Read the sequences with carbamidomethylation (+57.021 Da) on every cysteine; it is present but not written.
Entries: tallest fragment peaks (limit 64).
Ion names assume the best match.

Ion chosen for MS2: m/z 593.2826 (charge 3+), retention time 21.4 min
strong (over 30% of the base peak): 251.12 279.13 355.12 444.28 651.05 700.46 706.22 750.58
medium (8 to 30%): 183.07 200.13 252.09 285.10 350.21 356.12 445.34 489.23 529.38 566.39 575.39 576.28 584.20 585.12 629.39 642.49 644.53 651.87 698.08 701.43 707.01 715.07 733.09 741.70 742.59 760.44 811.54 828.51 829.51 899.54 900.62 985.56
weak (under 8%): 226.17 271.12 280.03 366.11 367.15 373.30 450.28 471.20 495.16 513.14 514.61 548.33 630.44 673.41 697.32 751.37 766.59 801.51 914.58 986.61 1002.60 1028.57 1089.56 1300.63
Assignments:
- y4, 444.28
- y6 +GK, 629.39
- y7 +A, 700.46
- y8 +Q, 828.51
- y9 +A, 899.54
- y10 +E, 1028.57
- y13 +NGT, 1300.63
- y13(2+), 651.05
- y14(2+) +Q, 715.07
- y15(2+) +A, 750.58
- b2 +DY, 279.13
- b3 +A, 350.21
- b11(2+), 575.39
- b11-H2O(2+), 566.39
- a2, 251.12
- y4 iso1, 445.34
- y6 iso1, 630.44
- y7 iso1, 701.43
- y8 iso1, 829.51
- y9 iso1, 900.62
Leading candidate: DYAQNGTEAQAGKPAEK
Probability: 99%
Modifications: none | Molecular formula: C74H116N22O29 | Error: -1.1 ppm | Intensity explained: 49% | Bonds covered: 9 of 16 | Observed mass: 1776.826 Da

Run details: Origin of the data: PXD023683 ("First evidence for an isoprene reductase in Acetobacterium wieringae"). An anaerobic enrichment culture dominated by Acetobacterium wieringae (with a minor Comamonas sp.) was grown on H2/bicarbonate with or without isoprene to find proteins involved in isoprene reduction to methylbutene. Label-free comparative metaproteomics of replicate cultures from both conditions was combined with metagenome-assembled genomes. Recorded for this sample: organism: enrichment culture (Acetobacterium wieringae and Comamonas sp.); material: cells; medium: H2/bicarbonate minimal medium; treatment: isoprene; time: 10 days. Protease for the digest: trypsin. Run on Orbitrap Fusion Lumos, fragmented with HCD. Fragments were measured at unit resolution, so match them within 0.5 m/z.